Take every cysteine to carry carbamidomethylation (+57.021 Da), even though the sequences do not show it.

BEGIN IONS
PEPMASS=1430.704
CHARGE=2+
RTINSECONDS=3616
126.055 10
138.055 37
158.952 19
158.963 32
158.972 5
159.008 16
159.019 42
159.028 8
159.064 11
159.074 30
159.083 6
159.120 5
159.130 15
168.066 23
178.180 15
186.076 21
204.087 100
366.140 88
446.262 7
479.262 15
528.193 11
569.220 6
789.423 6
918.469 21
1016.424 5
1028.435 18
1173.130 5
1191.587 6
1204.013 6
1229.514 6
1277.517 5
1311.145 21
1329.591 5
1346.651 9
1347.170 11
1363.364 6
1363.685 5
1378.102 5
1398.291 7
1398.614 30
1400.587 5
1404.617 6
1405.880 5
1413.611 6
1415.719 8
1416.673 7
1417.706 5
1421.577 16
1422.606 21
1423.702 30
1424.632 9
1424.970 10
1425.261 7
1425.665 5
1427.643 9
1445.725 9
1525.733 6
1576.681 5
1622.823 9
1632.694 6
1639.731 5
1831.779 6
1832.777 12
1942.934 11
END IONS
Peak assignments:
m/z 446.262: y4
m/z 1445.725: y15
m/z 1942.934: y20
m/z 1191.587: y25++
m/z 1311.145: y28++ +PAA
m/z 1346.651: y29++ +A
m/z 479.262: b6
m/z 789.423: b10
m/z 918.469: b11 +E
Candidate: APAPAAPAAAEPQ(deam)AEAPAAAASSEQ(deam)SVAVKE
Estimated probability: 55%
Could also be: none found
Neutral mass: 2859.393 Da

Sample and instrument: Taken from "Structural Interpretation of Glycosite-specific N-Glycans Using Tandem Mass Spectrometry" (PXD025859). Protease used: trypsin. Instrument: Orbitrap Fusion Lumos (fragmentation by HCD).